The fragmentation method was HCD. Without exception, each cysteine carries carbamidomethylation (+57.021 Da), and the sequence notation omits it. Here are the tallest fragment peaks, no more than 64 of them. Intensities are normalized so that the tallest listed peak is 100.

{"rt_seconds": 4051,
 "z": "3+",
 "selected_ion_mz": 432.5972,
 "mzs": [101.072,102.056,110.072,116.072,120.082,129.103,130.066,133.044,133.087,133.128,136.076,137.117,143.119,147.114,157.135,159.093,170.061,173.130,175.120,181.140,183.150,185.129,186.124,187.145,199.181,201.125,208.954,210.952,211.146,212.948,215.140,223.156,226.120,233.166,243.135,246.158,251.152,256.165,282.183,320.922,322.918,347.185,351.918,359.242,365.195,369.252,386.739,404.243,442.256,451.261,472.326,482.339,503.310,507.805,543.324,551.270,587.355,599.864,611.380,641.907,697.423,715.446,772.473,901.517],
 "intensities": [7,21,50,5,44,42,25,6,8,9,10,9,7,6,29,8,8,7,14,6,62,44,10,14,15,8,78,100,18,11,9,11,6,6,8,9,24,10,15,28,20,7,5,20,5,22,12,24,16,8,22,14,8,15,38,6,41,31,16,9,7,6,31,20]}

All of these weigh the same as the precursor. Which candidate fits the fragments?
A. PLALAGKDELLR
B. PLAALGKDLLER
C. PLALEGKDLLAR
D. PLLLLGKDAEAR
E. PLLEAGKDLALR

Answer: C

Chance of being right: 0.99
Identified fragments: y1 +R = 175.120; y2 +A = 246.158; y3 +L = 359.242; y4 +L = 472.326; y5 +D = 587.355; y6 +K = 715.446; y7 +G = 772.473; y7^2 = 386.739; y8 +E = 901.517; y8^2 = 451.261; y9^2 +L = 507.805; y10^2 +A = 543.324; y11^2 +L = 599.864; b2 +PL = 211.146; b3 +A = 282.183; y8-H2O^2 = 442.256; a2 = 183.150; imm. E = 102.056